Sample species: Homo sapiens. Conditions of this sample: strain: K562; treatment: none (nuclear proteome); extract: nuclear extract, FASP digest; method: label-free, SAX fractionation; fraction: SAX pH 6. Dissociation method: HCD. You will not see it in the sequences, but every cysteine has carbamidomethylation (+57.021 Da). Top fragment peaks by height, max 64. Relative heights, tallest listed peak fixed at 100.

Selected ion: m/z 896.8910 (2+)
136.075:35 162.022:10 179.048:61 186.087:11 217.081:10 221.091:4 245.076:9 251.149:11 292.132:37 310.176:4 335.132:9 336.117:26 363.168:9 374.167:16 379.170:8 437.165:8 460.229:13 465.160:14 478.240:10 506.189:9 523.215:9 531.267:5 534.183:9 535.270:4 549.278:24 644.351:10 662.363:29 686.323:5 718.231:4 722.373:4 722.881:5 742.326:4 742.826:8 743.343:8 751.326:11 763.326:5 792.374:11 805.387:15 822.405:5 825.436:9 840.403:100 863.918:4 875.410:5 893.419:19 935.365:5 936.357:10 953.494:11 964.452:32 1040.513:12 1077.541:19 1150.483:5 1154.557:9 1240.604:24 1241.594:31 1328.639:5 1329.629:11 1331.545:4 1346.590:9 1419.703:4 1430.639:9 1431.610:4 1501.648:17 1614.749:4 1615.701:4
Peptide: YGDESSNSLPGHSVALC
How sure: 0.99
Modifications: only the fixed ones
Elemental formula: C74H113N21O29S
Calculated mass: 1791.7734 Da
Mass error: -3.3 ppm
Share of listed intensity explained: 60%
Bond coverage: 15 of 16
Protein: Nuclear cap-binding protein subunit 1 (NCBP1, Q09161)
Organism: Homo sapiens
Observed mass: 1791.767 Da
Stretches of unproven order: Y1-G2
Explained peaks: y1 (179.048), y2 (292.132), y3 (363.168), y5 (549.278), y6 (686.323), y7 (743.343), y8 (840.403), y9 (953.494), y10 (1040.513), y11 (1154.557), y12 (1241.594), y13 (1328.639), b2 (221.091), b3 (336.117), b4 (465.160), b13 (1331.545), b15 (1501.648), b15++ (751.326), b16 (1614.749), y5-H2O (531.267), b5-H2O (534.183), b9-H2O (935.365), b9-NH3 (936.357), b15-H2O++ (742.326), b15-NH3++ (742.826), a4 (437.165), internal ES (217.081), internal DE (245.076), internal PGHS (379.170), internal PGHSV (478.240), imm(Y) (136.075)